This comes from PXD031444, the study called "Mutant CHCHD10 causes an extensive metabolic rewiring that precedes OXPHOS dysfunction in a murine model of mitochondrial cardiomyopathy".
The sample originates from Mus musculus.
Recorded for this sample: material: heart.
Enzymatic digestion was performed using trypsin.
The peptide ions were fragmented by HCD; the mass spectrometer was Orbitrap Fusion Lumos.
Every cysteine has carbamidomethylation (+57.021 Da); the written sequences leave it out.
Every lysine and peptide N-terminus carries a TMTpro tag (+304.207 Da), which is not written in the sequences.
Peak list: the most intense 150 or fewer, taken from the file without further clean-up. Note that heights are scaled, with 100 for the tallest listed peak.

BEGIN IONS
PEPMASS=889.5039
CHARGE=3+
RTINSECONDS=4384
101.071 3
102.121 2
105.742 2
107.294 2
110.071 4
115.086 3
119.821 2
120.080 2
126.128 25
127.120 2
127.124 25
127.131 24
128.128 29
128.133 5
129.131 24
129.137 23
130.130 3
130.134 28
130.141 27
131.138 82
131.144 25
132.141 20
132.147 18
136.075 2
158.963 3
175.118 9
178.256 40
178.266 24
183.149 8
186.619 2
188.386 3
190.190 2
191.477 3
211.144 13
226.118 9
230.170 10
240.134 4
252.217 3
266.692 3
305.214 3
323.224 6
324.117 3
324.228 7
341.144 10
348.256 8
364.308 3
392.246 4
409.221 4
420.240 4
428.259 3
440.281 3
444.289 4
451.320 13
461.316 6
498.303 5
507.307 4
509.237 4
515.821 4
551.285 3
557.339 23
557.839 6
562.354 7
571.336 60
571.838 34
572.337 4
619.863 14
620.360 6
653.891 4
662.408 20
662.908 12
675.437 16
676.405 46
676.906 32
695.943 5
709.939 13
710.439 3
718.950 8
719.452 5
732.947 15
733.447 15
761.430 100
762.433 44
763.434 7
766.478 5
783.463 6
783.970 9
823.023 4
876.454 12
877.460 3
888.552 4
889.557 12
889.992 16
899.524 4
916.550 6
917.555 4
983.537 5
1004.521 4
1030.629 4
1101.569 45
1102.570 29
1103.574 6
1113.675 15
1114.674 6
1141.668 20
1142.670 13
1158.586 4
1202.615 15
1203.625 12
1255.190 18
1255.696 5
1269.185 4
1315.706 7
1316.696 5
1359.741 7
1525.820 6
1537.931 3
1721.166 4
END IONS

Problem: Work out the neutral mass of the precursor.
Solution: 2665.490 Da. Working: subtract the proton mass 1.00728 from the m/z, then multiply by 3.

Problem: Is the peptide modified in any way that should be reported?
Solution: No, nothing to report.

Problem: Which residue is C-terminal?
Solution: Arginine (R)

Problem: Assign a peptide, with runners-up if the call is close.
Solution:
- RPGTLSPQPLLTPQDPAALSFR, 99%

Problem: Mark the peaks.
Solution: 761.430 y7 | 131.138 reporter | 571.336 b8^2+ | 676.405 b10^2+ | 1101.569 y10 | 762.433 y7 13C | 571.838 b8^2+ 13C | 676.906 b10^2+ 13C | 128.128 reporter | 1102.570 y10 13C | 130.134 reporter | 130.141 reporter | 126.128 reporter | 127.124 reporter | 131.144 reporter | 129.131 reporter | 127.131 reporter | 129.137 reporter | 132.141 reporter | 1141.668 b8 | 132.147 reporter | 1113.675 a8 | 732.947 b11^2+ | 1202.615 y11 | 733.447 b11^2+ 13C | 619.863 b9^2+ | 1142.670 b8 13C | 211.144 int PL | 1203.625 y11 13C | 876.454 y8 | 341.144 int PQD | 226.118 int PQ | 175.118 y1 | 783.970 b12^2+ 13C | 183.149 int PL-CO | 1315.706 y12 | 763.434 y7 13C2 | 324.228 int PLL | 1114.674 a8 13C | 916.550 b6 | 461.316 b1 | 1525.820 y14 | 620.360 b9^2+ 13C | 783.463 b12^2+ | 1103.574 y10 13C2 | 128.133 reporter | 498.303 b7-H2O^2+ | 917.555 b6 13C | 572.337 b8^2+ 13C2 | 240.134 int PAA | 1004.521 y9 | 899.524 b6-NH3 | 509.237 int PQDPA | 507.307 b7^2+ | 409.221 y3 | 305.214 whole tag | 551.285 y10^2+ | 877.460 y8 13C | 101.071 imm Q | 130.130 reporter | 120.080 imm F | 127.120 reporter

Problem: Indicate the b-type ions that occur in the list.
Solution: b1, b6, b7, b8, b9, b10, b11 and b12.

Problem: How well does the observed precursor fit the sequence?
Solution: A theoretical m/z of 889.5032 puts the error at +0.8 ppm.